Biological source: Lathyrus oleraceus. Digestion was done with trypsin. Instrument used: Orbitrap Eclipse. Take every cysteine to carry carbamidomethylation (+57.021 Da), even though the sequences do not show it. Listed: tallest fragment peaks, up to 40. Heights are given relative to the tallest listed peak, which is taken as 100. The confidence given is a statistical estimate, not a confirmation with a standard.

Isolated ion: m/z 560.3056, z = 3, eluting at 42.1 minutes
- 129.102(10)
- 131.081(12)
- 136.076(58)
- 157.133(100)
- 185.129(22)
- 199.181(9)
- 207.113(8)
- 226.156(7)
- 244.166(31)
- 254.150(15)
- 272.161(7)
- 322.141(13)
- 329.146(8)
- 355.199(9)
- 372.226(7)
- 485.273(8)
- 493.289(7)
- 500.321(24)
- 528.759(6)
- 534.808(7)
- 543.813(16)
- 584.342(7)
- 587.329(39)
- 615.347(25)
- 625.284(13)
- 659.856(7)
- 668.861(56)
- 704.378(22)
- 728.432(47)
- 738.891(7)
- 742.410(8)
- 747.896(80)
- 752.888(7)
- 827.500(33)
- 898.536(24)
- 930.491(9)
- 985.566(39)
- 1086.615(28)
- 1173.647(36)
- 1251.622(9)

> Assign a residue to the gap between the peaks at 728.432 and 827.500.
For a gap of 99.068, the match is valine (V), with residue mass 99.068.

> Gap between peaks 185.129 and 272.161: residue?
It works out to 87.032, which fits serine (S) (residue mass 87.032).

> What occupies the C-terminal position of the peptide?
The residue is lysine (K).

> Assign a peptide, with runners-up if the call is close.
1) ALSAYSTSAVIDKQPK (confidence 99%)

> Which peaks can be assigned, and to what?
129.102 (y1-H2O+), 136.076 (immonium Y), 157.133 (a2+), 185.129 (b2+), 226.156 (y2-H2O+), 244.166 (y2+), 254.150 (b3-H2O+), 272.161 (b3+), 322.141 (int(SAY)), 355.199 (y3-NH3+), 372.226 (y3+), 485.273 (int(IDKQ)), 493.289 (y9++), 500.321 (y4+), 534.808 (y10-H2O++), 543.813 (y10++), 587.329 (y11++), 615.347 (y5+), 659.856 (y12-H2O++), 668.861 (y12++), 704.378 (y13++), 728.432 (y6+), 738.891 (y14-H2O++), 747.896 (y14++), 827.500 (y7+), 898.536 (y8+), 985.566 (y9+), 1086.615 (y10+), 1173.647 (y11+)

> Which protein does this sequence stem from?
LOW protein: ammonium transporter 1-like protein (KIW84_063833, A0A9D4WAW3, Pisum sativum), residues 210 to 225.

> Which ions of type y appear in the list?
y2, y3, y4, y5, y6, y7, y8, y9, y10, y11, y12, y13 and y14.

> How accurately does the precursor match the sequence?
Compared with the calculated m/z (560.3052), the error amounts to +0.7 ppm.